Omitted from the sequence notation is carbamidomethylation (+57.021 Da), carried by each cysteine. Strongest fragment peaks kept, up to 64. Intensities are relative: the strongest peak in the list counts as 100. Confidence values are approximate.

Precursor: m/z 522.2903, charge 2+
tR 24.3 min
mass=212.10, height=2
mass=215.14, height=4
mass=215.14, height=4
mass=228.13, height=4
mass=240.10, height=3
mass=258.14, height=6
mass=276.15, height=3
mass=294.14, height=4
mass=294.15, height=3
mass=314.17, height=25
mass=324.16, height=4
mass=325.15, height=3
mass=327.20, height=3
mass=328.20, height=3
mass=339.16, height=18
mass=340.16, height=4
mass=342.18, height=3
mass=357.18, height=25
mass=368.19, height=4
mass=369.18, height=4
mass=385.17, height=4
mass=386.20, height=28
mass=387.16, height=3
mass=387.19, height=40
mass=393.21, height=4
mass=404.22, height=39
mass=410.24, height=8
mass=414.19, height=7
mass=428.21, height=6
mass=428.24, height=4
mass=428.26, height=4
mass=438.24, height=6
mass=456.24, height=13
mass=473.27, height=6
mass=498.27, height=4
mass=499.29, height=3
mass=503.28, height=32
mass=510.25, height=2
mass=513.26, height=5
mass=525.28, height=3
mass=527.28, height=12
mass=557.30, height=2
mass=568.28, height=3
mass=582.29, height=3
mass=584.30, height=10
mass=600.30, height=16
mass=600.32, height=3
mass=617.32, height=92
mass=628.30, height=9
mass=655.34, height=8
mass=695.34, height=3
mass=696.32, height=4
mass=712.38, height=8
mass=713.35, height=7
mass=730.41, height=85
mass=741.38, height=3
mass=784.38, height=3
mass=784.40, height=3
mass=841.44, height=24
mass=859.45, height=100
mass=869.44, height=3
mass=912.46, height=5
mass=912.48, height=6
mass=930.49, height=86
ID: LAEINVQEK (99%)
Modified residues: none
Elemental formula: C45H78N12O16
Calculated mass: 1042.5659 Da
Mass error: +0.2 ppm
Share of listed intensity explained: 77%
Organism: Caulobacter vibrioides
Fragment annotation: 859.45: y7 | 617.32: y5 | 930.49: y8 | 730.41: y6 | 387.19: y3-NH3 | 404.22: y3 | 503.28: y4 | 386.20: y3-H2O | 357.18: int EIN | 314.17: b3 | 841.44: y7-H2O | 339.16: int EIN-H2O | 600.30: y5-NH3 | 456.24: int EINV | 428.21: int AEIN | 912.48: y8-H2O | 258.14: y2-H2O | 228.13: int IN | 276.15: y2 | 327.20: int INV

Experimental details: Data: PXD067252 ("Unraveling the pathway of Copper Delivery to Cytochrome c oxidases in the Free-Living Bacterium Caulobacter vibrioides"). The biological source of the sample is Caulobacter vibrioides NA1000. Sample details: strain: NA1000; material: whole cells. Proteins were subjected to digestion with trypsin. The peptides were measured on timsTOF Pro.